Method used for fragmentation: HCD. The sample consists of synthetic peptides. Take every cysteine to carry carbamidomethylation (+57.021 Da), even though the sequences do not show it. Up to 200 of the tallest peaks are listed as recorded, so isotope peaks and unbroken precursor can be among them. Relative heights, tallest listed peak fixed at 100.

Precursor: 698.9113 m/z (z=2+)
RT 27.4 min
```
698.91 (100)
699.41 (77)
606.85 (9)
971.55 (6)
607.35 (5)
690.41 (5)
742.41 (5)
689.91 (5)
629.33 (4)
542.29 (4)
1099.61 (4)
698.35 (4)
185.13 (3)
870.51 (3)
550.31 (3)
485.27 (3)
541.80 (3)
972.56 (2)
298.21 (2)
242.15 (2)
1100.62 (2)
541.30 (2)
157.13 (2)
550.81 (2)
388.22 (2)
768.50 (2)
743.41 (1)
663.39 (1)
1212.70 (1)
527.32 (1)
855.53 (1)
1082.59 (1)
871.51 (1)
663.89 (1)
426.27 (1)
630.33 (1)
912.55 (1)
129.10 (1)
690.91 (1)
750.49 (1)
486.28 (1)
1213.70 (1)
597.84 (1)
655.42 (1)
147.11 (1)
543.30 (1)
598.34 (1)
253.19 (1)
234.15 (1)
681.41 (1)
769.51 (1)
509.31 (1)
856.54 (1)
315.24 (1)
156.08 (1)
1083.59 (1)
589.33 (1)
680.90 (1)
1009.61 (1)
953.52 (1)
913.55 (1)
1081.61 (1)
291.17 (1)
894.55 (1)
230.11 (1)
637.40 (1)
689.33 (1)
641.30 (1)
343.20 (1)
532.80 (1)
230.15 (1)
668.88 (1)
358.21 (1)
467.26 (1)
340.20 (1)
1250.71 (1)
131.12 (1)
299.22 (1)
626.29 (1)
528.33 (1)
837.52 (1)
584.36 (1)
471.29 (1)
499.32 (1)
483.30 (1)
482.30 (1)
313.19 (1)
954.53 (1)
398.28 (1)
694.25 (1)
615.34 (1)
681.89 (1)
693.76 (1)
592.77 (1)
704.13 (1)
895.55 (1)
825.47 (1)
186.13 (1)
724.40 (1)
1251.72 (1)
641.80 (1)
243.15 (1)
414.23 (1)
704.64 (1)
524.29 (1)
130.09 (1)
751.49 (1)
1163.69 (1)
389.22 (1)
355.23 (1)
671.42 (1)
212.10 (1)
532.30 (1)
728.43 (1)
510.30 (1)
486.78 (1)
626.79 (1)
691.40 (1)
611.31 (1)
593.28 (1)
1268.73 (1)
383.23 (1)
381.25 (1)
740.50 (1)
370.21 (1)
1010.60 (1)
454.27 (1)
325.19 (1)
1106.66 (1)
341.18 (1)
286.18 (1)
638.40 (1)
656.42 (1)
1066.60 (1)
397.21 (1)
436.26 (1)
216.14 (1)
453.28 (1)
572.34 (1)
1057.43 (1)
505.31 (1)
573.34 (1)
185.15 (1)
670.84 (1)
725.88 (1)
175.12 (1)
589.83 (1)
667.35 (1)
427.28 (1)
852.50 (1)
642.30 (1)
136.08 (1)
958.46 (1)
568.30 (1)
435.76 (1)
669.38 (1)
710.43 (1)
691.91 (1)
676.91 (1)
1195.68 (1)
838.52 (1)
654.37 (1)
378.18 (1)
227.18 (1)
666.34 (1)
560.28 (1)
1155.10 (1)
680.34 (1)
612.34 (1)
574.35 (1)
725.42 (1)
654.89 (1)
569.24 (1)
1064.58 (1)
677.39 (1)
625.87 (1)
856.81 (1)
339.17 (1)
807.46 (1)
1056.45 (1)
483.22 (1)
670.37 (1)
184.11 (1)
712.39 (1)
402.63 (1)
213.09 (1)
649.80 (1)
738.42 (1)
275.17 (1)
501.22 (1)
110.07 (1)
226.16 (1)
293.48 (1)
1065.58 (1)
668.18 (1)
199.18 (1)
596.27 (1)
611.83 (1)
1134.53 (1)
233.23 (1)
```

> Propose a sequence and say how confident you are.
ALIQTKLSGPPGSK, very high

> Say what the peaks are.
y(1)	147.11
y(2)	234.15
y(3)	291.17
y(4)	388.22
y(5)	485.27
y(6)	542.29
y(7)	629.33
y(8)	742.41
y(9)	870.51
y(9)^2+	435.76
y(10)	971.55
y(11)	1099.61
y(11)^2+	550.31
y(12)	1212.70
y(12)^2+	606.85
y(13)^2+	663.39
b(2)	185.13
b(3)	298.21
b(4)	426.27
b(5)	527.32
b(6)	655.42
b(7)	768.50
b(8)	855.53
b(9)	912.55
b(10)	1009.61
b(10)^2+	505.31
b(11)	1106.66
b(12)	1163.69
b(13)	1250.71
y(1)-18	129.10
y(1)-17	130.09
y(2)-18	216.14
y(4)-18	370.21
y(5)-18	467.26
y(6)-18	524.29
y(7)-18	611.31
y(8)-18	724.40
y(11)-18	1081.61
y(11)-17	1082.59
y(11)-18^2+	541.30
y(11)-17^2+	541.80
y(12)-17	1195.68
y(12)-18^2+	597.84
b(5)-18	509.31
b(6)-18	637.40
b(7)-18	750.49
b(8)-18	837.52
a(2)	157.13
a(4)	398.28
a(5)	499.32
a(7)	740.50
p-18^2+	689.91
p^2+	698.91
int(LI-28)	199.18
int(QT-18)	212.10
int(LI)	227.18
int(QT)	230.11
int(TK)	230.15
int(IQ)	242.15
int(IQT-18)	325.19
int(SGPP)	339.17
int(QTK-18)	340.20
int(IQT)	343.20
int(LIQ)	355.23
int(QTK)	358.21
int(IQTK)	471.29
b(2) 13C	186.13
int(IQ) 13C	243.15
b(3) 13C	299.22
y(4) 13C	389.22
b(4) 13C	427.28
y(5) 13C	486.28
b(5) 13C	528.33
y(6) 13C	543.30
y(11)^2+ 13C	550.81
y(12)-18^2+ 13C	598.34
y(12)^2+ 13C	607.35
y(7) 13C	630.33
b(6) 13C	656.42
y(13)^2+ 13C	663.89
p-18^2+ 13C	690.41
p-18^2+ 13C2	690.91
p-18^2+ 13C3	691.40
p^2+ 13C	699.41
y(8) 13C	743.41
b(7)-18 13C	751.49
b(7) 13C	769.51
b(8) 13C	856.54
y(9) 13C	871.51
b(9) 13C	913.55
y(10) 13C	972.56
y(11)-17 13C	1083.59
y(11) 13C	1100.62
y(12) 13C	1213.70
b(13) 13C	1251.72

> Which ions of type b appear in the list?
b2, b3, b4, b5, b6, b7, b8, b9, b10, b11, b12 and b13.

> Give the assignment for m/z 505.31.
The peak at m/z 505.31 is assigned to b(10)^2+, which represents the first 10 residues (ALIQTKLSGP), charge 2+.

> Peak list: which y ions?
y1, y2, y3, y4, y5, y6, y7, y8, y9, y10, y11, y12 and y13.